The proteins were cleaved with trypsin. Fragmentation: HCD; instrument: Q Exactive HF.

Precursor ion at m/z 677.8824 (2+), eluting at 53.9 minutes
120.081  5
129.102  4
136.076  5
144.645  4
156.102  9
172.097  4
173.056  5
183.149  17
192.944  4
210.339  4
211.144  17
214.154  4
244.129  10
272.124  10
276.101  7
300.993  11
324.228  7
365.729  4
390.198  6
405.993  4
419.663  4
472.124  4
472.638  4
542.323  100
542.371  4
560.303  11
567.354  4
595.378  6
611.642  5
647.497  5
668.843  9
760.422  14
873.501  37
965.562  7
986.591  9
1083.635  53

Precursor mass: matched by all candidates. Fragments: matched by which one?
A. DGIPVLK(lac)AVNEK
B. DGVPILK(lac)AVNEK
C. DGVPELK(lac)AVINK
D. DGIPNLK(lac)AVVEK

DGVPILK(lac)AVNEK (B). b and y ions with a match: 6 for A, 10 for B, 5 for C and 1 for D.

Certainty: probable, 90%
Fragment ions: y1-H2O 129.10; b2 173.06; int. PI-CO 183.15; int. PI 211.14; a3 244.13; b3 272.12; int. PIL 324.23; y3 390.20; y9 2+ 542.32; y5 560.30; int. PILK(lac)A 595.38; y6 760.42; y7 873.50; b9 965.56; y8 986.59; y9 1083.64